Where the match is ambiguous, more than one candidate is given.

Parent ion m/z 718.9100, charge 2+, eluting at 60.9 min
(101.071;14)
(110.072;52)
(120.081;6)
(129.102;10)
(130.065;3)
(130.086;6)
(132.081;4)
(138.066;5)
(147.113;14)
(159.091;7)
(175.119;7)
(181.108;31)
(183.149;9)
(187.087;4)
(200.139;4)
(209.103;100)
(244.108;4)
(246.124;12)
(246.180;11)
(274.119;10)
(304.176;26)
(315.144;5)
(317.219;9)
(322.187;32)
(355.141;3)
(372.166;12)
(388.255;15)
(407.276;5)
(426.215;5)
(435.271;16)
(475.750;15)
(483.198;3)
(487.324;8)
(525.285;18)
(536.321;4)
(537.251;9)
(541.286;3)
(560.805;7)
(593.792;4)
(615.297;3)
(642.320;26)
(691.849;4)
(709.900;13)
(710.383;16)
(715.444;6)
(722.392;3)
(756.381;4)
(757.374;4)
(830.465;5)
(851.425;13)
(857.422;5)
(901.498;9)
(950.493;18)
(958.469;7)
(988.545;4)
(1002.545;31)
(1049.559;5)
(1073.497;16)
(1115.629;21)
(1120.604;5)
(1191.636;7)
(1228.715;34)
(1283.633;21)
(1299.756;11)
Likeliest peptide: HALITADEVVAAVK
ID confidence: secure
Modifications: none
Monoisotopic mass: 1435.8035 Da
Mass error: +1.4 ppm
Bond coverage: 12 of 13
Stretches of unproven order: D7-E8
Matched peaks: 110.072 = imm H | 129.102 = y1-H2O | 130.086 = y1-NH3 | 147.113 = y1 | 181.108 = a2 | 209.103 = b2 | 246.180 = y2 | 304.176 = b3-H2O | 317.219 = y3 | 322.187 = b3 | 388.255 = y4 | 407.276 = a4 | 426.215 = b8++ | 435.271 = b4 | 475.750 = b9++ | 487.324 = y5 | 525.285 = b10++ | 536.321 = b5 | 560.805 = b11++ | 709.900 = parent-H2O++ | 830.465 = y8 | 851.425 = b8 | 901.498 = y9 | 950.493 = b9 | 1002.545 = y10 | 1049.559 = b10 | 1115.629 = y11 | 1120.604 = b11 | 1191.636 = b12 | 1228.715 = y12 | 1299.756 = y13

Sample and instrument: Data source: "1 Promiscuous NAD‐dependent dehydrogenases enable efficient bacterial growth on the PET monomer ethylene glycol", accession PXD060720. The sample comes from Paracoccus denitrificans SD1. Sample conditions: material: cells. The proteins had been digested by trypsin. The measurements used Orbitrap Exploris 480 as the mass spectrometer and HCD for fragmentation.